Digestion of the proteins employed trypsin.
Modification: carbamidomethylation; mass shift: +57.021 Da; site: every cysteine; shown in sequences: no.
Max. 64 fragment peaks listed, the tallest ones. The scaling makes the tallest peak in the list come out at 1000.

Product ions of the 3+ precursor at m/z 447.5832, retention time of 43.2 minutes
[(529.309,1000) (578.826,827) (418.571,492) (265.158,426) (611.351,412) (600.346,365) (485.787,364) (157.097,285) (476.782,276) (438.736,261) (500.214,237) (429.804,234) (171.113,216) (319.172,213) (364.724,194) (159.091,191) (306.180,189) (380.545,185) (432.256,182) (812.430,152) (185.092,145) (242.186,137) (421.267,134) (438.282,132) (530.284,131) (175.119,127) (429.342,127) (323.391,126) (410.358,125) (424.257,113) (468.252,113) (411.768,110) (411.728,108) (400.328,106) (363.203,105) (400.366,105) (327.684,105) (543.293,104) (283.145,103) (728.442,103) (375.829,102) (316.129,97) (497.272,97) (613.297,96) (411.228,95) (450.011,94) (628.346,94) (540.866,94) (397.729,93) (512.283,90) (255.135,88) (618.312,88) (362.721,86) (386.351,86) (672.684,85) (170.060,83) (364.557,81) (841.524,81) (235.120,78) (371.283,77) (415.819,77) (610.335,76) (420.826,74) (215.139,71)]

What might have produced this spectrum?
SPWEIKAPLSGR
Confidence: firm

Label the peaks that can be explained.
a2 157.10; imm(W) 159.09; y1 175.12; b2 185.09; int IK 242.19; y5^2 265.16; int WE 316.13; y3 319.17; y7^2 364.72; y11^3 418.57; y8^2 421.27; y4 432.26; y9-H2O^2 476.78; y9^2 485.79; b4 500.21; y5-NH3 512.28; y5 529.31; y10^2 578.83; y6 600.35; b5 613.30; y7 728.44; b7 812.43; y8 841.52